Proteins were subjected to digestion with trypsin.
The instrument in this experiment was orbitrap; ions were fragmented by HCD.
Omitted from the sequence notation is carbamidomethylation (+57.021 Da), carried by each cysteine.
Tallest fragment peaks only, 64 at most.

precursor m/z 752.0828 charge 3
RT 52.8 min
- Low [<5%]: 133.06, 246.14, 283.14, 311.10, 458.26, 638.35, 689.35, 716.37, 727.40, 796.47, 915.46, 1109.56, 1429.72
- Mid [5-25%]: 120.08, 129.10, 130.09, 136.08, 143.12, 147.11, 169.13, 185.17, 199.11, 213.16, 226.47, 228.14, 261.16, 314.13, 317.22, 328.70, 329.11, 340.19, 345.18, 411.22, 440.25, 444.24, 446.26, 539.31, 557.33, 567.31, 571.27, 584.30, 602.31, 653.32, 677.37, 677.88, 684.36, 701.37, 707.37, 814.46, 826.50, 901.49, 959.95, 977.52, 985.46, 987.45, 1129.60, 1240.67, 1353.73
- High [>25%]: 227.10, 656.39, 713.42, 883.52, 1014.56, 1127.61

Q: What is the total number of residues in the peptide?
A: 23 residues in total.

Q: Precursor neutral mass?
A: 2253.227 Da; that is (m/z − 1.00728) times 3.

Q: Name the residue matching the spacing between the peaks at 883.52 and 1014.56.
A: Subtraction gives 131.04, which matches the residue mass of methionine (M) (131.04).

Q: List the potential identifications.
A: IVSTGVSGLSPEIMGLGPIEAVK (confident)

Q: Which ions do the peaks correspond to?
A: 147.11 is y(1) +K | 317.22 is y(3) +AV | 446.26 is y(4) +E | 656.39 is y(6) +PI | 328.70 is y(6)(2+) | 713.42 is y(7) +G | 826.50 is y(8) +L | 883.52 is y(9) +G | 1014.56 is y(10) +M | 1353.73 is y(13) +PEI | 677.37 is y(13)(2+) | 213.16 is b(2) +IV | 458.26 is b(5) +STG | 557.33 is b(6) +V | 701.37 is b(8) +SG | 814.46 is b(9) +L | 901.49 is b(10) +S | 1127.61 is b(12) +PE | 1240.67 is b(13) +I | 129.10 is y(1)-H2O | 130.09 is y(1)-NH3 | 440.25 is b(5)-H2O | 539.31 is b(6)-H2O | 796.47 is b(9)-H2O | 1109.56 is b(12)-H2O | 185.17 is a(2) | 199.11 is int PE-CO | 227.10 is int PE | 314.13 is int SPE | 340.19 is int PEI | 345.18 is int VSTG | 411.22 is int PIEA

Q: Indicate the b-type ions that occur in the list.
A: b2, b5, b6, b8, b9, b10, b12 and b13.

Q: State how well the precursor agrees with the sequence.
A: A theoretical m/z of 752.0836 puts the error at -1.1 ppm.

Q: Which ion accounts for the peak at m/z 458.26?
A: You are looking at b(5) at m/z 458.26, which corresponds to the first 5 residues (IVSTG), charge 1+.